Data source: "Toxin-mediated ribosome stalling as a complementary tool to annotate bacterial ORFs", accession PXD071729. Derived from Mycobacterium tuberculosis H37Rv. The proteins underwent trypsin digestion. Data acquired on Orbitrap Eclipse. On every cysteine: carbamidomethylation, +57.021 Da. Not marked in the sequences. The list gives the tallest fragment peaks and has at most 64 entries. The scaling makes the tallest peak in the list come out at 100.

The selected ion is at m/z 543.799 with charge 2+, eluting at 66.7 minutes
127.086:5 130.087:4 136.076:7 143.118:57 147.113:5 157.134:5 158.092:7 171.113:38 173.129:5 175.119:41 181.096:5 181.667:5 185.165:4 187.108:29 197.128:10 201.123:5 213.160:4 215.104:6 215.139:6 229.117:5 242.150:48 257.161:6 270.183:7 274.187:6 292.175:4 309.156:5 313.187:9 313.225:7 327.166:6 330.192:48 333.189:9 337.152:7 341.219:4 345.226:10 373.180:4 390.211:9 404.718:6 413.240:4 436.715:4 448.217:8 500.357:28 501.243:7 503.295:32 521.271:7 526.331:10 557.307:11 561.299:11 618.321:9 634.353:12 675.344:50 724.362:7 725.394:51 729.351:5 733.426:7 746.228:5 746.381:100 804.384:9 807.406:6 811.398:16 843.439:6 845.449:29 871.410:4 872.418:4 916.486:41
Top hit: AVAVAGDISQR
How sure: 99%
Monoisotopic mass: 1085.5829 Da
Share of listed intensity explained: 54%
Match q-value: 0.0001
Species: Mycobacterium tuberculosis
Precursor neutral mass: 1085.583 Da
Order not fixed by the main ion series: A1-V2, S9-Q10
Peak identities: 746.381 [y7], 143.118 [a2], 675.344 [y6], 242.150 [b3], 916.486 [y9], 175.119 [y1], 171.113 [b2], 503.295 [y4], 845.449 [y8], 390.211 [y3], 618.321 [y5], 270.183 [internal-VAV], 158.092 [y1-NH3], 313.225 [a4], 229.117 [internal-DI], 173.129 [internal-IS-CO], 201.123 [internal-IS], 729.351 [y7-NH3], 341.219 [b4], 373.180 [y3-NH3]